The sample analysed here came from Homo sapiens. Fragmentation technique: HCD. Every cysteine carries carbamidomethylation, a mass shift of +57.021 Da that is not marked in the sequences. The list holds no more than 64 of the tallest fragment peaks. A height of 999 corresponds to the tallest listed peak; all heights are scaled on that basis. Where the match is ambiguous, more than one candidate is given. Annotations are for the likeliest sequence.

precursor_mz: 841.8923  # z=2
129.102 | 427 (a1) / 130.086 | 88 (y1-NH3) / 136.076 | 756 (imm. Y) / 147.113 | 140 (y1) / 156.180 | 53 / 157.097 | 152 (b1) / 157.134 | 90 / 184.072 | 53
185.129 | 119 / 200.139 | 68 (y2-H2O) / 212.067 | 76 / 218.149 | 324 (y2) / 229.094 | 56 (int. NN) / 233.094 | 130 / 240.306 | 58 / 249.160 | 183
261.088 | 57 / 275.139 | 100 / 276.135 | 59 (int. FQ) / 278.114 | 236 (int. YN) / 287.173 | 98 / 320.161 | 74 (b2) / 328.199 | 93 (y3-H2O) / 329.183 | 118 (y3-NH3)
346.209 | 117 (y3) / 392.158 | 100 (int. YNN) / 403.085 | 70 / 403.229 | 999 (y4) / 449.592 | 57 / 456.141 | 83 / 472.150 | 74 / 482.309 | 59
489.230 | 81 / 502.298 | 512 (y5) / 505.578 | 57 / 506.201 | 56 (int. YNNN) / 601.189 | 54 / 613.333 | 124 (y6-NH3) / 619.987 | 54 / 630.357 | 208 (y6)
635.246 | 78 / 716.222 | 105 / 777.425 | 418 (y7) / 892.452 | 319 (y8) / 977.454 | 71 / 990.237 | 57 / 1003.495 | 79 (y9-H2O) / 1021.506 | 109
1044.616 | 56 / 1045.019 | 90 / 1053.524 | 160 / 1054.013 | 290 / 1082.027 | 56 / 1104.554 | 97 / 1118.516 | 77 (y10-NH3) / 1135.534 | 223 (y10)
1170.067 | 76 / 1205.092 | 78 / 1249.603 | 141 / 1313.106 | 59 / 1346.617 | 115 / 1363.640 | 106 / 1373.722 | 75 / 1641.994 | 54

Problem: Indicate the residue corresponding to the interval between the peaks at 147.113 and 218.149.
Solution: A gap of 71.036 fits alanine (A), residue mass 71.037.

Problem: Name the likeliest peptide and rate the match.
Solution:
1. [+43.0058]-IYNNNEDFQVGQAK (confident, 99%)

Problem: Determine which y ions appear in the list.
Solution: y1, y2, y3, y4, y5, y6, y7, y8 and y10.